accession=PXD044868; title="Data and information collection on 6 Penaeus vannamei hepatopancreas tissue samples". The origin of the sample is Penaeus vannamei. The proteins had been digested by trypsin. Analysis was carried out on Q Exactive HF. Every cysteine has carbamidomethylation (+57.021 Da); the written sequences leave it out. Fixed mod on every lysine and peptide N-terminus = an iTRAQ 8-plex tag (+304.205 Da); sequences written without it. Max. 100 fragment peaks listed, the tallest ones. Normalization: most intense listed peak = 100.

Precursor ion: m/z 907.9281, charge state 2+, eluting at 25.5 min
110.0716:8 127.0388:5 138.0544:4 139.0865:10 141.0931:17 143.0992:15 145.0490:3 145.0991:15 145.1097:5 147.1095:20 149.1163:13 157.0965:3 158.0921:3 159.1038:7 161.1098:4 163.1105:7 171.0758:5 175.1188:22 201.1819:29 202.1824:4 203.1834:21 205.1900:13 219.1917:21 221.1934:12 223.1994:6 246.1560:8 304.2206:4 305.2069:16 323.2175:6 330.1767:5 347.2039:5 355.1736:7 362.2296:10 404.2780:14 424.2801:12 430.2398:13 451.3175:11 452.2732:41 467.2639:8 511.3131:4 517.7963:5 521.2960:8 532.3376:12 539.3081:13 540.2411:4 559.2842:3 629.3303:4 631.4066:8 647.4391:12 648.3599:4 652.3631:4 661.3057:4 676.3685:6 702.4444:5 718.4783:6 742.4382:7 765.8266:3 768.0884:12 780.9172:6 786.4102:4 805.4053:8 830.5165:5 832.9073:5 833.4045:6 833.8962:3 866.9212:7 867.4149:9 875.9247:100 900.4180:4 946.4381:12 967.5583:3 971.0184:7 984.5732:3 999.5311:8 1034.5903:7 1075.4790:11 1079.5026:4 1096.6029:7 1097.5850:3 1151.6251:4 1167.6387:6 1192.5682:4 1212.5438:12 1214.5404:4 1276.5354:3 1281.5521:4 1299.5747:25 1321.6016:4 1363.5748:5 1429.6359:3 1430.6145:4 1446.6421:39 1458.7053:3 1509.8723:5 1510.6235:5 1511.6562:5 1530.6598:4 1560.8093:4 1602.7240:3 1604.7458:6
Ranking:
  FSHECNLEM(+15.99)TAR - 99%
Modified residues: oxidation on M9; Formula: C68[13C]7H119N22[15N]O25S2; Cleavages seen: 10 of 11; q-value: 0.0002; Organism: Penaeus vannamei; Precursor neutral mass: 1813.842 Da
Explained peaks:
175.12: y1
246.16: y2
347.20: y3
1276.54: y10
1363.57: y11
452.27: b1
539.31: b2
676.37: b3
805.41: b4
1079.50: b6
540.24: b6++
1192.57: b7
1321.60: b8
661.31: b8++
158.09: y1-NH3
330.18: y3-NH3
430.24: y4-CH4SO
559.28: y5-CH4SO
786.41: y7-CH4SO
946.44: y8-CH4SO
1075.48: y9-CH4SO
1212.54: y10-CH4SO
1299.57: y11-CH4SO
521.30: b2-H2O
424.28: a1
511.31: a2
875.92: p-CH4SO++
110.07: imm H